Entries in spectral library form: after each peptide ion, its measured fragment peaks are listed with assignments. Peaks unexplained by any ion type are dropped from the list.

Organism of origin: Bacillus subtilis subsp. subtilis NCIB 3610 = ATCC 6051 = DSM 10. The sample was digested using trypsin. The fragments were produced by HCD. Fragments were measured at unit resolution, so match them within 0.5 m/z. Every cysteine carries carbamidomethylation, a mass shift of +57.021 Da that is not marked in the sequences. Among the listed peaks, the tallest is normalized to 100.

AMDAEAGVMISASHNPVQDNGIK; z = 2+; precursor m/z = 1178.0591
317.08; 20% <y3>
318.10; 66% <b3>
389.18; 30% <b4>
431.26; 100% <y4>
432.21; 17% <y4 isotope>
500.11; 18% <b5-H2O>
518.17; 19% <b5>
528.13; 14% <y5-H2O>
546.29; 32% <y5>
589.10; 21% <b6>
628.13; 23% <b7-H2O>
646.13; 54% <b7>
647.25; 13% <b7 isotope>
657.21; 15% <y6-NH3>
674.29; 60% <y6>
675.18; 19% <y6 isotope>
717.23; 22% <a8>
727.15; 13% <b8-H2O>
745.22; 57% <b8>
746.20; 27% <b8 isotope>
806.14; 24% <y15 2+>
870.34; 96% <y8>
871.39; 56% <y8 isotope>
876.13; 36% <b9>
877.14; 19% <b9 isotope>
884.16; 23% <y17 2+>
919.65; 18% <y18 2+>
984.47; 40% <y9>
1076.34; 13% <b11>
1121.41; 29% <y10>
1122.43; 20% <y10 isotope>
Match probability: 99%